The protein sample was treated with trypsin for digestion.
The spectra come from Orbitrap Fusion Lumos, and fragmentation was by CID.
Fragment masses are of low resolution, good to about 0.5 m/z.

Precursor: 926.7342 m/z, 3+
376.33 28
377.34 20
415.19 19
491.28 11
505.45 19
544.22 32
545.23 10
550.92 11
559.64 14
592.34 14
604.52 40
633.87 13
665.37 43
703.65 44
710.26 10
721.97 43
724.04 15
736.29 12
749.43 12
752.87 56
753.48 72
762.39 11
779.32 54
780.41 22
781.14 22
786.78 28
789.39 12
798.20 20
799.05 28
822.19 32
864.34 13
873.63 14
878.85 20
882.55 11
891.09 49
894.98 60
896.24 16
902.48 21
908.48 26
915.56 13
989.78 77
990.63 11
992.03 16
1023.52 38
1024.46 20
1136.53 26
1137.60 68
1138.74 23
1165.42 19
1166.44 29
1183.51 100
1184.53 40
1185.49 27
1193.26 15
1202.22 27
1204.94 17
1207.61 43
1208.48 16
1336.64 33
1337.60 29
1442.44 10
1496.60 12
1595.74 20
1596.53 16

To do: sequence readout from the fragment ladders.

Charge 3+ and m/z 926.7342 put the neutral mass of the precursor at 2777.181 Da.

y ions, from the C-terminus, starting at water plus a proton (19.018):
y1 376.33: +357.31 = K(+229.16)
y2 505.45: +129.12 = E
y3 665.37: +159.92 = C(+57.02)
y4 779.32: +113.95 = N
y5 908.48: +129.16 = E
y6 1023.52: +115.04 = D
y7 1183.51: +159.99 = C(+57.02)
From the final y ion to the whole peptide (MH+): 1594.68 = a stretch that the mass alone does not identify

b series from the N-terminal end, starting value H+ (1.007):
b2 415.19: +414.18 = a gap that fits A + N, or G + Q, after taking off the terminal +229.16 (order open)
b3 544.22: +129.03 = E
b ion 902.48: +358.26 = a stretch that the mass alone does not identify
b ion 1136.53: +234.05 = a gap that fits A + Y, or F + S, or H + P, or M(+15.99) + S (order open)
b ion 1207.61: +71.08 = A
b ion 1336.64: +129.03 = E
b ion 1496.60: +159.96 = C(+57.02)
b ion 1595.74: +99.14 = V

Partial sequence: [414.18 Da]E[358.26 Da][234.05 Da]AEC(+57.02)VC(+57.02)DENC(+57.02)EK(+229.16).

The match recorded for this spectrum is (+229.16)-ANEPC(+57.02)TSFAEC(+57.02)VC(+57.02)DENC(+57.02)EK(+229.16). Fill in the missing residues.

- (+229.16)-AN: calculated 414.243, observed 414.18
- PC(+57.02)T: calculated 358.131, observed 358.26
- SF: calculated 234.100, observed 234.05
Total: 2777.181 Da calculated, 2777.181 Da from the precursor.

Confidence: very high, 99%
Interpreted peaks: 1183.51 is y7 | 989.78 is y14²⁺ | 1137.60 is b17²⁺ | 779.32 is y4 | 721.97 is y9²⁺ | 1207.61 is b9 | 665.37 is y3 | 604.52 is b9²⁺ | 1184.53 is y7 13C | 1023.52 is y6 | 1336.64 is b10 | 544.22 is b3 | 822.19 is y11²⁺ | 1337.60 is b10 13C | 376.33 is y1 | 786.78 is y10²⁺ | 1202.22 is b18²⁺ | 908.48 is y5 | 1136.53 is b8 | 780.41 is y4 13C | 902.48 is b6 | 1595.74 is b12 | 1024.46 is y6 13C | 415.19 is b2 | 1165.42 is y7-H2O | 505.45 is y2 | 1208.48 is b9 13C | 592.34 is y7²⁺ | 1496.60 is b11 | 789.39 is b12-H2O²⁺ | 762.39 is y4-NH3 | 545.23 is b3 13C